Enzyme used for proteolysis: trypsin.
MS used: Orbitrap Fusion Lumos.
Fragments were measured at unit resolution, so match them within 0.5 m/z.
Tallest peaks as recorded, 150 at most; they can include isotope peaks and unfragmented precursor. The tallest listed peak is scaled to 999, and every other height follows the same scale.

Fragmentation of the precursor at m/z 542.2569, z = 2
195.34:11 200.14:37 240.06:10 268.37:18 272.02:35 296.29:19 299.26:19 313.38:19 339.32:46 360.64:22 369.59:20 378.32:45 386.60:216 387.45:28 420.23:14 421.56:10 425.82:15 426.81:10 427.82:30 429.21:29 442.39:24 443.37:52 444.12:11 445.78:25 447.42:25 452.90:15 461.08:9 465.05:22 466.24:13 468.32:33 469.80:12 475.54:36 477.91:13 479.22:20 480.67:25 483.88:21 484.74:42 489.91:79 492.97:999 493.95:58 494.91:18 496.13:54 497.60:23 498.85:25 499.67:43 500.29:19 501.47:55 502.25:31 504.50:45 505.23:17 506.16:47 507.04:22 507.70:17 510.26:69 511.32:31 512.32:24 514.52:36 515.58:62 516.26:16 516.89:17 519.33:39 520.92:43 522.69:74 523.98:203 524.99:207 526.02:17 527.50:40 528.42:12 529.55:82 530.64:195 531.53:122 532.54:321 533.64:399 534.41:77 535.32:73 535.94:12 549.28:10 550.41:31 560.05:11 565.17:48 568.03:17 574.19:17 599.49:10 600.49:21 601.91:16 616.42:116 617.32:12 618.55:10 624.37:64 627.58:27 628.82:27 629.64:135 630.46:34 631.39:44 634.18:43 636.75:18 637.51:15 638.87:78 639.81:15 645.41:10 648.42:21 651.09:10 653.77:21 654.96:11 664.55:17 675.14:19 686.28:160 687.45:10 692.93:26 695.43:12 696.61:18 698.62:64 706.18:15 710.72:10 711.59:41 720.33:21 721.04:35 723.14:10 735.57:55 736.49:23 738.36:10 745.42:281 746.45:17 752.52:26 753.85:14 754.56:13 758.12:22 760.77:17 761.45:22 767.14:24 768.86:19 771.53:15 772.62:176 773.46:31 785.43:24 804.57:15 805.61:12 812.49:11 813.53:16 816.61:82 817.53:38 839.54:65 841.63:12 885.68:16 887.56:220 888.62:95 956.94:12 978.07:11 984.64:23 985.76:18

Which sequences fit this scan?
1) VPAAEDDNPR (99%)

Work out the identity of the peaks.
339.32 = b4, 468.32 = b5, 492.97 = y9^2, 501.47 = y4, 533.64 = prec-H2O^2, 616.42 = y5, 617.32 = y5 iso1, 745.42 = y6, 746.45 = y6 iso1, 816.61 = y7, 817.53 = y7 iso1, 887.56 = y8, 888.62 = y8 iso1, 984.64 = y9, 985.76 = y9 iso1

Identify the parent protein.
Uncharacterized protein (SELMODRAFT_422572, D8SIV5), residues 44 to 53 (not unique: other genes encoding it, 1).